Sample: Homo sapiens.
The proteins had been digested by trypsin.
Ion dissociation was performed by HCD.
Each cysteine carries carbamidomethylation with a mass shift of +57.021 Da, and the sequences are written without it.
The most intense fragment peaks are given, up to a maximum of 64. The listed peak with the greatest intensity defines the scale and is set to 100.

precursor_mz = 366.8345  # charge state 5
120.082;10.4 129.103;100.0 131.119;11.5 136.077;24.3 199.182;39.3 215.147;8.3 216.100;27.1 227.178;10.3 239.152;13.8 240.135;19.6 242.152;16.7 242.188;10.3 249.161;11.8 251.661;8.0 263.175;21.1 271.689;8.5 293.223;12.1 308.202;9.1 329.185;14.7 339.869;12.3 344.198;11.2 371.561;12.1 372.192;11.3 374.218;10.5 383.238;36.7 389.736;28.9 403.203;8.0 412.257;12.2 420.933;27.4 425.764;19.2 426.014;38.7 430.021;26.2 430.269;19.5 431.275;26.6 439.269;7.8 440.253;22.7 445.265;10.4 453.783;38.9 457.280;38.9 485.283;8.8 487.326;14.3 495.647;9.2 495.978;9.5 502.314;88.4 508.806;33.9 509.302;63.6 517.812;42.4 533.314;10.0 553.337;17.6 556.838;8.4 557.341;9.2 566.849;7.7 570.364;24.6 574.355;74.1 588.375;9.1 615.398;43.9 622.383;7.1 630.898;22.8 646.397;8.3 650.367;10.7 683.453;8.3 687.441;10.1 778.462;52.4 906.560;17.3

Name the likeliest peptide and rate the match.
LKSQLLLQKYIAQRK, 0.99

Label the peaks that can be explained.
y1-18 = 129.103; immonium Y = 136.077; int(LL-28) = 199.182; int(SQ) = 216.100; int(LL) = 227.178; int(QL) = 242.152; b2 = 242.188; y4^2 = 251.661; y5^2 = 308.202; int(SQL) = 329.185; int(KSQ) = 344.198; y9^3 = 383.238; y6^2 = 389.736; y10^3 = 420.933; y3 = 431.275; b4-18 = 439.269; b4-17 = 440.253; y7-17^2 = 445.265; y7^2 = 453.783; b4 = 457.280; y4-17 = 485.283; y4 = 502.314; y8-17^2 = 509.302; y8^2 = 517.812; int(LQKY) = 533.314; b5-17 = 553.337; b5 = 570.364; y9^2 = 574.355; y5 = 615.398; y10-17^2 = 622.383; y10^2 = 630.898; b6 = 683.453; y11^2 = 687.441; y6 = 778.462; y7 = 906.560

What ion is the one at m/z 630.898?
The signal at m/z 630.898 is annotated y10^2: the last 10 residues (LLQKYIAQRK), charge 2+.

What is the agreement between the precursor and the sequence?
Against the calculated m/z of 366.8323, the error is +6.0 ppm.